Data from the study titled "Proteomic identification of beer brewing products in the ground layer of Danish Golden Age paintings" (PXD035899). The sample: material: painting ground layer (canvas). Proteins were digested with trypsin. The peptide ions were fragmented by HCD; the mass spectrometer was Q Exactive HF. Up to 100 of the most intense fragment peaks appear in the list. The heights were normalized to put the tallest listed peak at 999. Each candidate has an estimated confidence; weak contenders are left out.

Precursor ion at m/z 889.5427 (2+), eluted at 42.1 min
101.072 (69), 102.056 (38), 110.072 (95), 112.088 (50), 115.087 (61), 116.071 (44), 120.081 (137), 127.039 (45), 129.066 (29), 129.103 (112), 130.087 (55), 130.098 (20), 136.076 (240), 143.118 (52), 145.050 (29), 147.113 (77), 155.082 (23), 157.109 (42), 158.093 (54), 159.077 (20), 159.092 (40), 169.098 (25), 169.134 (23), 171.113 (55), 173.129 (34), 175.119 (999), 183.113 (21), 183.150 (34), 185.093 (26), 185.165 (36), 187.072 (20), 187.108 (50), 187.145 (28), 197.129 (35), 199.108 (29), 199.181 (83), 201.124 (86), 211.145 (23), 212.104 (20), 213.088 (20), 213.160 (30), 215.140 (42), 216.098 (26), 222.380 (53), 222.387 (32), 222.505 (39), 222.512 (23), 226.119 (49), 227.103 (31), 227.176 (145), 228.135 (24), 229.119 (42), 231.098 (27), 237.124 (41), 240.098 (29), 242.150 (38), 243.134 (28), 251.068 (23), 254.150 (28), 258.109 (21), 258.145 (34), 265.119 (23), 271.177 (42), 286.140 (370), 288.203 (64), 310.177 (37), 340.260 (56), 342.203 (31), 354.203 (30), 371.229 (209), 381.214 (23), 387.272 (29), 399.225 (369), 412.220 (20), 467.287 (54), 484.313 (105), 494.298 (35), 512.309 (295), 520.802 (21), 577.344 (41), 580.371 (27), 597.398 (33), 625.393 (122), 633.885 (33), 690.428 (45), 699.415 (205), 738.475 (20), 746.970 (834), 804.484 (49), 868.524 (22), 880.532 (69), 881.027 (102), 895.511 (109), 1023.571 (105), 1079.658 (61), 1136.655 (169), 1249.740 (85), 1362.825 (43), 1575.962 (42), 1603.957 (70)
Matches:
1. IGDILLLQGRPSQVIR: confident, 99%
Precursor mass error: +7.6 ppm
Intensity explained: 74%
Bond coverage: 10 of 15
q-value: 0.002
Organism: Hordeum vulgare
Labelled peaks:
m/z 101.07: imm(Q)
m/z 112.09: imm(R-NH3)
m/z 143.12: a2
m/z 157.11: y1-H2O
m/z 158.09: y1-NH3
m/z 171.11: b2
m/z 175.12: y1
m/z 185.09: PS internal
m/z 185.17: VI-CO internal
m/z 199.18: IL-CO internal
m/z 201.12: DI-CO internal
m/z 213.16: VI internal
m/z 216.10: SQ internal
m/z 227.18: IL internal
m/z 228.14: QV internal
m/z 229.12: DI internal
m/z 242.15: LQ internal
m/z 258.15: a3
m/z 271.18: y2-NH3
m/z 286.14: b3
m/z 288.20: y2
m/z 340.26: ILL internal
m/z 342.20: DIL internal
m/z 371.23: a4
m/z 381.21: b4-H2O
m/z 387.27: y3
m/z 399.23: b4
m/z 412.22: PSQV internal
m/z 484.31: a5
m/z 494.30: b5-H2O
m/z 512.31: b5
m/z 520.80: y9++
m/z 577.34: y10++
m/z 597.40: a6
m/z 625.39: b6
m/z 633.89: y11++
m/z 690.43: y12++
m/z 699.42: y6
m/z 738.48: b7
m/z 746.97: y13++
m/z 804.48: y14++
m/z 880.53: prec-H2O++
m/z 881.03: prec-NH3++
m/z 895.51: y8-NH3
m/z 1023.57: y9-NH3
m/z 1079.66: b10
m/z 1136.66: y10-NH3
m/z 1249.74: y11-NH3
m/z 1362.83: y12-NH3
m/z 1575.96: a15
m/z 1603.96: b15